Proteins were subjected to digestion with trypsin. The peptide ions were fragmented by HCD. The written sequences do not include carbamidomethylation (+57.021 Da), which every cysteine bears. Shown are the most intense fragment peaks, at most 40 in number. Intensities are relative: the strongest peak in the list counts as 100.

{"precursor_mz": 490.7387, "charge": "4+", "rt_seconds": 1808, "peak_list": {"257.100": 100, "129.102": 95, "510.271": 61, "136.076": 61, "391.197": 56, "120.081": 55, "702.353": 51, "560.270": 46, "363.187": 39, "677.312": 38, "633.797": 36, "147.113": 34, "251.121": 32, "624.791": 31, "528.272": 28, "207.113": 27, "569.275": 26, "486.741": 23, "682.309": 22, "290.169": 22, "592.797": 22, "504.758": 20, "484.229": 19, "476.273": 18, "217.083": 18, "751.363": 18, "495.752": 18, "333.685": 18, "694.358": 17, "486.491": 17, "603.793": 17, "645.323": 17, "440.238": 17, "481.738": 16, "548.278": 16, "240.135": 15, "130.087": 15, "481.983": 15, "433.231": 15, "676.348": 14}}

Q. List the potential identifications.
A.
1. FKAYPSEEEKQM[Oxidation]LSEK [high]

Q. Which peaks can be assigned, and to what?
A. 129.102 [y1-H2O], 510.271 [b4], 136.076 [Y immonium], 120.081 [F immonium], 560.270 [y9-H2O^2], 363.187 [y3], 677.312 [y11^2], 633.797 [y10^2], 147.113 [y1], 624.791 [y10-H2O^2], 569.275 [y9^2], 504.758 [y8^2], 484.229 [y12^3], 476.273 [y4], 217.083 [internal SE], 751.363 [y6], 495.752 [y8-H2O^2], 694.358 [b6], 440.238 [y7^2], 130.087 [y1-NH3], 676.348 [b6-H2O]